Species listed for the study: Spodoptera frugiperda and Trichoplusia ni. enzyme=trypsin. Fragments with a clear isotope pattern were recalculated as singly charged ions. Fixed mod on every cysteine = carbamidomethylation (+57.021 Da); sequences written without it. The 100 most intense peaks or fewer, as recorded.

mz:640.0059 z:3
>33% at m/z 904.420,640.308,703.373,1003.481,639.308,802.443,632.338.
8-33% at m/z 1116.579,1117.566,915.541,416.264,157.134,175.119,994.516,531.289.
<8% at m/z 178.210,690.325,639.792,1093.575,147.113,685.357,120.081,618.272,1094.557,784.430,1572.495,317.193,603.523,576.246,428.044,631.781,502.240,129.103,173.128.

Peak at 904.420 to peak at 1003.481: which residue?
Spacing 99.061 -> valine (V), residue mass 99.068.

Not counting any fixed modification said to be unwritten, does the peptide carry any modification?
No, none.

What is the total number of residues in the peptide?
A total of 17 residues.

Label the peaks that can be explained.
y1+ +R = 175.12; y3+ +AA = 317.19; y4+ +V = 416.26; y5+ +D = 531.29; y6+ +T = 632.34; y7+ +A = 703.37; y8+ +V = 802.44; y9+ +L = 915.54; b5+ = 690.33; b7+ +VD = 904.42; b8+ +V = 1003.48; b8++ = 502.24; b9+ +L = 1116.58; y7-H2O+ = 685.36; y8-H2O+ = 784.43; immonium F = 120.08

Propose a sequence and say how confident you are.
- FREEQVDVLVATDVAAR, very strong

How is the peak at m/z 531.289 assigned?
The identity of the m/z 531.289 peak is y5+: the last 5 residues (DVAAR), charge 1+.

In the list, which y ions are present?
y1, y3, y4, y5, y6, y7, y8 and y9.

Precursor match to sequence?
Computed m/z 640.0058, giving +0.1 ppm error.

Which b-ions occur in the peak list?
b5, b7, b8 and b9.